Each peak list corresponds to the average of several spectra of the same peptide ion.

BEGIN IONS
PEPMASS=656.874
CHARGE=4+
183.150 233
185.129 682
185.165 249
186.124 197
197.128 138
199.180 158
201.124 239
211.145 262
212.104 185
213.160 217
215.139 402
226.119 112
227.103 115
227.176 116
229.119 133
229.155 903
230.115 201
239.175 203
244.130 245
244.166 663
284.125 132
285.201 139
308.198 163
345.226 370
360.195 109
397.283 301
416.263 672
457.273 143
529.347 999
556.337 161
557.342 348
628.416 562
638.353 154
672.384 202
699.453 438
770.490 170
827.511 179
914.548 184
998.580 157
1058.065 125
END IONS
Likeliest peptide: IAVLLGGTSAEREVSLNSGAAVLAGLR [90%]
Elemental formula: C113H198N34O37; Share of listed intensity explained: 51%; Bond coverage: 11 of 26; Protein: D-alanine--D-alanine ligase B (ddlB, P07862); Protein positions: 5-31; Order taken from the database: I1-A2, V3-L4, G6-N17, G25-R27
Interpreted peaks:
185.129	b2
185.165	int VL-CO
199.180	int LL-CO
201.124	int SL
213.160	int VL
227.176	int LL
229.119	int EV
345.226	y3
397.283	b4
416.263	y4
529.347	y5
628.416	y6
699.453	y7
770.490	y8
827.511	y9
914.548	y10
1058.065	y22^2

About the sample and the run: The sample is from Escherichia coli. Ion dissociation was performed by HCD.